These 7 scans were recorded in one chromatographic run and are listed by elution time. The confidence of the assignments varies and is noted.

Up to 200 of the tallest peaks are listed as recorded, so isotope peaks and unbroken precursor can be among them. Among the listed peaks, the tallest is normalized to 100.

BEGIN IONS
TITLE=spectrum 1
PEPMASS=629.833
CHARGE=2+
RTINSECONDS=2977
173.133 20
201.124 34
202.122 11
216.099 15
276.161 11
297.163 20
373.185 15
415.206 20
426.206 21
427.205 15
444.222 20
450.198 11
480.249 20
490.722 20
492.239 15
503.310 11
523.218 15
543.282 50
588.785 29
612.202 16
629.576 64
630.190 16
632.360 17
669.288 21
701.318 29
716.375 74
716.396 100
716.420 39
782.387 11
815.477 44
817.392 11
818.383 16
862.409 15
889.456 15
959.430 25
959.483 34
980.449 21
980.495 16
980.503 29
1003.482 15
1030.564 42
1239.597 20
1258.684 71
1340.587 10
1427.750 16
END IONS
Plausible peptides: {"DISQVPSTGGIGK": "90%"}
PTMs: none | Bonds covered: 3 of 12 | Protein: Programmed cell death 6-interacting protein (D915_006038, A0A4E0RX62) | Organism: Fasciola hepatica | Observed mass: 1257.651 Da
Assigned peaks:
716.396: y8
815.477: y9 +V
1030.564: y11 +SQ
543.282: b5
426.206: b4-H2O
201.124: a2
216.099: internal TGG

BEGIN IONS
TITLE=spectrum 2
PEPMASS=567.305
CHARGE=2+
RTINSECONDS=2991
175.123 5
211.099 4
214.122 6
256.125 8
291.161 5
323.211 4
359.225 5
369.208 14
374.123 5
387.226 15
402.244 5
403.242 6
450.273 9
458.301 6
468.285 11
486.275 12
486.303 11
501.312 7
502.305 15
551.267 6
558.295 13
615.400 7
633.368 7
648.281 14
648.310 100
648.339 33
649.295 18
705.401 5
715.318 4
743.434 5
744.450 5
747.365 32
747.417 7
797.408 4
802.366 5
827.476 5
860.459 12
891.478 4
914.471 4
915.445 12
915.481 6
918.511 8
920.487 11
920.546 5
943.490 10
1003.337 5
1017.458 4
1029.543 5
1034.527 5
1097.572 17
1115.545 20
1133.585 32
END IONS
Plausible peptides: {"ATTLVPASSMR": "90%"}
PTMs: none | Bonds covered: 4 of 10 | Observed mass: 1132.595 Da
Assigned peaks:
551.267: y5
648.310: y6 +P
860.459: y8 +LV
387.226: b4
943.490: y9-H2O
256.125: b3-H2O
369.208: b4-H2O
468.285: b5-H2O
558.295: precursor-H2O 2+

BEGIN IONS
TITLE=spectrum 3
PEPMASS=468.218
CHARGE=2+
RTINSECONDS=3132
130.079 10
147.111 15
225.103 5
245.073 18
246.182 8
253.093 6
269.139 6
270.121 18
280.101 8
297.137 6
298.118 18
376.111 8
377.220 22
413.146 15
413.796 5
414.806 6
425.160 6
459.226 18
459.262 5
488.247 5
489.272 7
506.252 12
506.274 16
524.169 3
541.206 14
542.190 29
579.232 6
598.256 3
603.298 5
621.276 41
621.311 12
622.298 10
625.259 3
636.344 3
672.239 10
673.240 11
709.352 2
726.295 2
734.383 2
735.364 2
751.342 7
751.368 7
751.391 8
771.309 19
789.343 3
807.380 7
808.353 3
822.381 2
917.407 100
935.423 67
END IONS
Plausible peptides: {"QWDEMVK": "90%"}
PTMs: none | Bonds covered: 5 of 6 | Protein: Synaptotagmin-2 (D915_002985, A0A2H1CL77) | Organism: Fasciola hepatica | Observed mass: 934.421 Da
Assigned peaks:
147.111: y1 +K
246.182: y2 +V
377.220: y3 +M
506.274: y4 +E
807.380: y6 +WD
488.247: y4-H2O
297.137: b2-H2O
298.118: b2-NH3
413.146: b3-NH3
541.206: b4-H2O
542.190: b4-NH3
672.239: b5-H2O
673.240: b5-NH3
771.309: b6-H2O

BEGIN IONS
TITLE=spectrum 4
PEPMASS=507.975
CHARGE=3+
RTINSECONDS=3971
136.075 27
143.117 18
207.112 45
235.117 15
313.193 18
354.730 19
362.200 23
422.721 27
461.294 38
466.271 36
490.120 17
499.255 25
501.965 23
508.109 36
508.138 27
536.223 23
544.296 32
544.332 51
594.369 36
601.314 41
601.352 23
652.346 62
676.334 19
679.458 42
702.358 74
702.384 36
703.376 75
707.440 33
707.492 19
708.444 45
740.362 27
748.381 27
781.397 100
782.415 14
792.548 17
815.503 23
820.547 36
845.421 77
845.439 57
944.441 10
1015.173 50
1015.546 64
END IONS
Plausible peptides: {"LNRPLLITGPSGVGK": "60%"}
Observed mass: 1520.903 Da
Assigned peaks:
702.384: y8
594.369: b5
820.547: b7 +LI
461.294: b8 2+ +T
601.352: b12-H2O 2+
792.548: a7
501.965: precursor-H2O 3+

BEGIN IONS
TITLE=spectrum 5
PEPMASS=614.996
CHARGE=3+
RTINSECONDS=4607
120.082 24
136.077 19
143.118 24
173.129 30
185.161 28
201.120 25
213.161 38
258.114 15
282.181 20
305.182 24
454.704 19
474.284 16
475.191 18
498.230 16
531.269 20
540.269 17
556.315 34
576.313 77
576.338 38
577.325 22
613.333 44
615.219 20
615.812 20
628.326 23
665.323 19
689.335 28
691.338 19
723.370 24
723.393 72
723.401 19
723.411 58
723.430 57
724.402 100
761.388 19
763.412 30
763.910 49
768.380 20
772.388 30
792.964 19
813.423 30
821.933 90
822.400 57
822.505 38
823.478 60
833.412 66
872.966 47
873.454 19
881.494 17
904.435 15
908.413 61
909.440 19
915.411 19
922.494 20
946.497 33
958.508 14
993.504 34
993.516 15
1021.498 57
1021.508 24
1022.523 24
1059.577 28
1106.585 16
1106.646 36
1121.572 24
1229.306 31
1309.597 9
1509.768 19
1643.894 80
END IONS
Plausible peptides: {"VTVDGHQGNLVFGTIGTK": "90%"}
PTMs: none | Bonds covered: 7 of 17 | Protein: Purine nucleoside phosphorylase (D915_005516, A0A4E0RBR6) | Organism: Fasciola hepatica | Observed mass: 1841.966 Da
Assigned peaks:
305.182: y3 +GTK
576.338: y6 +GTI
723.401: y7 +F
772.388: y15 2+
821.933: y16 2+ +V
201.120: b2 +VT
908.413: b9
1021.508: b10 +L
813.423: y16-NH3 2+
282.181: b3-H2O
761.388: b15-NH3 2+
173.129: a2
993.504: a10
120.082: F immonium

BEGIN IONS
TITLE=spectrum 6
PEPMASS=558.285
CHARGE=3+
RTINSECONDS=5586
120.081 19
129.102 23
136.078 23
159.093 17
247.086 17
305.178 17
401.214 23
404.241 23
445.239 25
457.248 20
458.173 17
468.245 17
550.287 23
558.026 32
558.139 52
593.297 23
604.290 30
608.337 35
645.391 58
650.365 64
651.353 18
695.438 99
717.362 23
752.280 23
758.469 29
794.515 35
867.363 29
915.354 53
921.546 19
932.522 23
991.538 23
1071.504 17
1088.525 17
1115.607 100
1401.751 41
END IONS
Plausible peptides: {"LYNC(+57.02)NSYLQIVSAK": "90%"}
PTMs: carbamidomethylation on C4 | Bonds covered: 5 of 13 | Protein: SCP domain-containing protein (D915_004622, A0A4E0S197) | Organism: Fasciola hepatica | Observed mass: 1671.833 Da
Assigned peaks:
305.178: y3 +SAK
404.241: y4 +V
645.391: y6 +QI
758.469: y7 +L
921.546: y8 +Y
915.354: b7
129.102: y1-H2O
991.538: y9-NH3
136.078: Y immonium

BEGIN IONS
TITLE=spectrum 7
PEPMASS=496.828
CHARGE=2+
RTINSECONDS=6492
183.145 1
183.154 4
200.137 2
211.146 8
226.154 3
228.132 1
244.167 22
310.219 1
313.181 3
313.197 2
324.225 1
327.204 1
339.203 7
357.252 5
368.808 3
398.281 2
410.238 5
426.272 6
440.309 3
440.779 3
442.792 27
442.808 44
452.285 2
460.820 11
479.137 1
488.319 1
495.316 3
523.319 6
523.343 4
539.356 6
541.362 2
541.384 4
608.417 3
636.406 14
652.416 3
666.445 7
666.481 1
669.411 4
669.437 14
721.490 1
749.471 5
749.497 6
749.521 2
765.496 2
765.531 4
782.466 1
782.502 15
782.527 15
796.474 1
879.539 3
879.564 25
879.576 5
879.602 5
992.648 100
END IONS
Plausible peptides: {"LPLQALIPK": "95%"}
PTMs: none | Bonds covered: 7 of 8 | Protein: carbonic anhydrase (D915_006988, A0A4E0R1Y8) | Organism: Fasciola hepatica | Observed mass: 991.641 Da
Assigned peaks:
244.167: y2 +PK
357.252: y3 +I
541.362: y5 +AL
669.437: y6 +Q
782.502: y7 +L
879.564: y8 +P
211.146: b2 +LP
324.225: b3 +L
452.285: b4 +Q
523.319: b5 +A
636.406: b6 +L
749.497: b7 +I
226.154: y2-H2O
765.496: y7-NH3
721.490: a7
488.319: precursor-NH3 2+
992.648: precursor
339.203: internal PLQ
410.238: internal PLQA
426.272: internal LQAL

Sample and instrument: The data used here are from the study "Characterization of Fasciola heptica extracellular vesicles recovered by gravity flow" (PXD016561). The sample derives from Fasciola hepatica. The study characterises the protein cargo of extracellular vesicles released in vitro by adult Fasciola hepatica and isolated by a gravity flow dialysis method, comparing it with vesicles from differential centrifugation, and tests their immunomodulatory effects on murine dendritic cells. The deposited data are a shotgun proteomics identification of the gravity-flow vesicles. Sample details: material: extracellular vesicles from excretory-secretory products; time: adult stage, 5 h culture; extract: gravity flow dialysis isolation. The digestion used trypsin.